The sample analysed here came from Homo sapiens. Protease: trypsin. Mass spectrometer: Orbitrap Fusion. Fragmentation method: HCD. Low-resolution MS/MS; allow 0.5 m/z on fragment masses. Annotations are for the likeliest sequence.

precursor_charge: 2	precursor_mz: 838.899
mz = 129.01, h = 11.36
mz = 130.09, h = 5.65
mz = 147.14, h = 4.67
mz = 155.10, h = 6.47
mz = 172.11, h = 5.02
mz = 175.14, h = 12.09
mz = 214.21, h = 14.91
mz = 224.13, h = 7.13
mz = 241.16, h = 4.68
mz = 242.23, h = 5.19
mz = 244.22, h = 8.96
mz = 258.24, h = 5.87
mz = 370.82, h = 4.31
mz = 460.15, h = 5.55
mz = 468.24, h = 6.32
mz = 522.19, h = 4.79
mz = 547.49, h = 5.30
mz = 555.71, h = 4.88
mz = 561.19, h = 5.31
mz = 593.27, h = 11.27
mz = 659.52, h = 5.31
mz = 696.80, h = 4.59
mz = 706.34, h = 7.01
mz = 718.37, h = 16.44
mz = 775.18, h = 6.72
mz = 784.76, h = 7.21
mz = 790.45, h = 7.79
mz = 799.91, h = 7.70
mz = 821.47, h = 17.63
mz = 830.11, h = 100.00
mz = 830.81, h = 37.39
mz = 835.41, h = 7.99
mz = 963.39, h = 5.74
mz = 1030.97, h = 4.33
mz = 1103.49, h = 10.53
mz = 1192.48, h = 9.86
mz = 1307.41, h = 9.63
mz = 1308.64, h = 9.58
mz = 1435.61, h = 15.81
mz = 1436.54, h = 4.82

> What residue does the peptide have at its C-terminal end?
R, arginine.

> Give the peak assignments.
175.14 y1 +R, 522.19 y4 +SME, 593.27 y5 +A, 706.34 y6 +I, 835.41 y7 +E, 963.39 y8 +Q, 1192.48 y10 +DN, 1307.41 y11 +D, 1435.61 y12 +K, 718.37 y12^2+, 242.23 b2 +QI, 224.13 b2-18, 468.24 b4-17, 214.21 a2, 830.11 parent-18^2+, 830.81 parent-17^2+, 1436.54 y12 iso1

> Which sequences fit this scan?
QIKDDNQEIASMER [99%]

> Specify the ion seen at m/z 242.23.
Peak m/z 242.23 -> b2: the first 2 residues (QI), charge 1+.

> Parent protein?
Intraflagellar transport protein 74 homolog (IFT74, Q96LB3), residues 311 to 324.

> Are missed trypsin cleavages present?
Number missed: 1, directly after K3.

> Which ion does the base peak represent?
Ion parent-18^2+ is the peak at m/z 830.11: the whole peptide after loss of water.